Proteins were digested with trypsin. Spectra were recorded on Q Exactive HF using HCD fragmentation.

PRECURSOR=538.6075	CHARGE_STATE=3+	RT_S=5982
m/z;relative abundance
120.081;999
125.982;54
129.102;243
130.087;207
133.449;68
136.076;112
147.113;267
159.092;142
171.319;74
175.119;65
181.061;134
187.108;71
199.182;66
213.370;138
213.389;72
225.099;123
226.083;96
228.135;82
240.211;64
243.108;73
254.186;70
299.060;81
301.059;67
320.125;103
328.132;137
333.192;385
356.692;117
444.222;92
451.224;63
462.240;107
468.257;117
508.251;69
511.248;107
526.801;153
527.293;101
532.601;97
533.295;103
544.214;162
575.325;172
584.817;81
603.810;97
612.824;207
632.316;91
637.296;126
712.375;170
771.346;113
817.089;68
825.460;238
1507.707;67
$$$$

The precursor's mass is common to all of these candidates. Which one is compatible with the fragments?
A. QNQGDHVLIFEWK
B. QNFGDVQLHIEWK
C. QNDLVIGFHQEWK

It's B: QNFGDVQLHIEWK. b and y ion matches: 4 for A, 10 for B and 4 for C.

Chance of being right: 99%
Ions assigned: 120.08 -> Imm-F; 333.19 -> y2; 147.11 -> y1; 129.10 -> y1-H2O; 825.46 -> y6; 130.09 -> y1-NH3; 612.82 -> y10++; 575.33 -> y4; 712.38 -> y5; 544.21 -> b5-H2O; 526.80 -> y8++; 159.09 -> Imm-W; 225.10 -> b2-H2O; 468.26 -> y7-H2O++; 356.69 -> y5++; 771.35 -> b7-H2O; 462.24 -> y3; 511.25 -> b9-H2O++; 320.13 -> int FGD; 532.60 -> prec-H2O+++; 603.81 -> y10-H2O++; 226.08 -> b2-NH3; 444.22 -> y3-H2O; 632.32 -> b11-H2O++; 228.14 -> int VQ; 243.11 -> b2